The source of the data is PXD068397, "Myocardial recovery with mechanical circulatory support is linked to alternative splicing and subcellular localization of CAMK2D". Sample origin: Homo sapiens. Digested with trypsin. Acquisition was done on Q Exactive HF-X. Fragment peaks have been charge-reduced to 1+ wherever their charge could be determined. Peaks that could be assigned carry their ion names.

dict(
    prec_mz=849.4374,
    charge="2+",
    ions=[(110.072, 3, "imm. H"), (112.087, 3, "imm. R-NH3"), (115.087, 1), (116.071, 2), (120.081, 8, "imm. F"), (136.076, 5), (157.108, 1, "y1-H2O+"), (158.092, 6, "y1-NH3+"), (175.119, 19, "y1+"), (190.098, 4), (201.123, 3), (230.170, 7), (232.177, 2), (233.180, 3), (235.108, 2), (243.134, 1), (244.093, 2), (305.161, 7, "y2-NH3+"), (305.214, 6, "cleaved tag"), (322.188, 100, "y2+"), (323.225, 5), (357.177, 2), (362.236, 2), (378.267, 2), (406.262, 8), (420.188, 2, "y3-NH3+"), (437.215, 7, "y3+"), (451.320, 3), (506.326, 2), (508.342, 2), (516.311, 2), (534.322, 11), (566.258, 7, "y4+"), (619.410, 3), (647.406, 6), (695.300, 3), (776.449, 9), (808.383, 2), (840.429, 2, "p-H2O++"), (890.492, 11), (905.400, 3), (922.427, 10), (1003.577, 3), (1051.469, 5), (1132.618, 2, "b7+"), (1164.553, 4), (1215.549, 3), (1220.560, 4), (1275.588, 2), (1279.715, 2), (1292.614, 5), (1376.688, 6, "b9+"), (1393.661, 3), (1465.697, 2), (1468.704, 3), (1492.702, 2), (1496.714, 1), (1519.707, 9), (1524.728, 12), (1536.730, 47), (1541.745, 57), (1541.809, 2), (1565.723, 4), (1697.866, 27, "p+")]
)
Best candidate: [TMTpro]-QPDRHPPEDFR
Probability correct: 90%
Runners-up: n/a
Calculated monoisotopic mass: 1696.8606 Da; Backbone bonds with an ion: 4 of 10; Protein match: RNA-binding protein 12B (RBM12B, Q8IXT5); Protein positions: 549-559; Organism: Homo sapiens; Precursor neutral mass: 1696.860 Da; Order not shown by the fragments: Q1-P7